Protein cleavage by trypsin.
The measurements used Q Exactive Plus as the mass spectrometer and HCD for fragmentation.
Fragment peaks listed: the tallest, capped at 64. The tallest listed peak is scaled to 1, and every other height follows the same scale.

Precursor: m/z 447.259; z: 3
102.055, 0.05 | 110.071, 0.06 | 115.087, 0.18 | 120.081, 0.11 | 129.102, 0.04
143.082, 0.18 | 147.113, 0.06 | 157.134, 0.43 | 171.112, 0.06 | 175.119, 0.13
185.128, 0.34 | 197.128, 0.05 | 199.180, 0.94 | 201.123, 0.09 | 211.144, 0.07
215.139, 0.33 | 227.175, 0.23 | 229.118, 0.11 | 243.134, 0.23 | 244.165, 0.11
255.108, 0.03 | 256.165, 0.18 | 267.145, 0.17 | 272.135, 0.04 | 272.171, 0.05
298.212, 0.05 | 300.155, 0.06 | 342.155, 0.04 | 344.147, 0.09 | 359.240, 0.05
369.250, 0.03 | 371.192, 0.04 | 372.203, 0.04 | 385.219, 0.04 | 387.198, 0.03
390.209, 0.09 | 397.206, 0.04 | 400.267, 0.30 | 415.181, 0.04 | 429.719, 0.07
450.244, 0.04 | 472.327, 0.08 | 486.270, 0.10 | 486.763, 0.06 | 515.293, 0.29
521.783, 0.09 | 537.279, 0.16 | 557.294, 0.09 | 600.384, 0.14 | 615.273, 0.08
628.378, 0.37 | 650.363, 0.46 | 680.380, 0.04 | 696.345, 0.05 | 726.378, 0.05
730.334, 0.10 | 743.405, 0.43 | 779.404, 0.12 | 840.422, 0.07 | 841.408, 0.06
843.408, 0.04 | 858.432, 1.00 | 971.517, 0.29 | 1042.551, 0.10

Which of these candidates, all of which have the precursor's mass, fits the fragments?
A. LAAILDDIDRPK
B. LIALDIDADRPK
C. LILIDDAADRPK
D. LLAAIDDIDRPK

The answer is D.

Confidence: firm
Peak annotations: 115.09 int AA-CO, 129.10 y1-H2O+, 143.08 int AA, 147.11 y1+, 157.13 int LA-CO, 185.13 int LA, 199.18 a2+, 201.12 int ID-CO, 227.18 b2+, 229.12 int ID, 244.17 y2+, 256.17 int LAA, 272.14 int DR, 298.21 b3+, 300.16 int AID, 344.15 int IDD, 369.25 b4+, 371.19 int AAID, 372.20 y6++, 385.22 int IDR, 400.27 y3+, 415.18 int AIDD, 429.72 y7++, 515.29 y4+, 521.78 y9++, 557.29 y10++, 628.38 y5+, 726.38 y6-NH3+, 743.41 y6+, 840.42 y7-H2O+, 841.41 y7-NH3+, 858.43 y7+, 971.52 y8+, 1042.55 y9+